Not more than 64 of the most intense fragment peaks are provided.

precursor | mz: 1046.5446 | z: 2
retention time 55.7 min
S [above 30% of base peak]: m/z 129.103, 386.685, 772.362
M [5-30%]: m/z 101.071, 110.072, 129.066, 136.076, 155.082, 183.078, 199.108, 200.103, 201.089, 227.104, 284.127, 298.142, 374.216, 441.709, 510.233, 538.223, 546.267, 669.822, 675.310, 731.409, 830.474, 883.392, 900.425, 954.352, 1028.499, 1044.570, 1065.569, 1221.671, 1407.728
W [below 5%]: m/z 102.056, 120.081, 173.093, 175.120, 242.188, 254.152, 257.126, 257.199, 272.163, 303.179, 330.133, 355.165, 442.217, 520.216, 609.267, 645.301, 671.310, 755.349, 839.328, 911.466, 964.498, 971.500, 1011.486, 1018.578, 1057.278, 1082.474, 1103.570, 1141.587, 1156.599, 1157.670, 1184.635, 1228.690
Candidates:
- VATIANDWGVPLLAMMYAR (confidence 90%)
Elemental formula: C95H150N24O25S2
Calculated mass: 2091.0645 Da
Precursor error: +4.8 ppm
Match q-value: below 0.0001
Protein: 2-amino-3,7-dideoxy-D-threo-hept-6-ulosonate synthase (DVU_0460, Q72EV8)
Organism: Nitratidesulfovibrio vulgaris
Order not fixed by the main ion series: V1-T3, I4-D7, G9-V10, P11-A14, M15-A18
Annotated peaks: imm. Y 136.08, y1 175.12, b3-H2O 254.15, b3 272.16, y5 671.31, y9 1065.57, y11 1221.67, y12 1407.73

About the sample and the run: Organisms in this study: Nitratidesulfovibrio vulgaris str. Hildenborough and Methanococcus maripaludis S2. The sample: material: whole cells; medium: CCMA medium, anaerobic, 37 °C; time: stationary phase. Proteins were proteolysed with trypsin. Which instrument and fragmentation? Orbitrap Exploris 480 and HCD.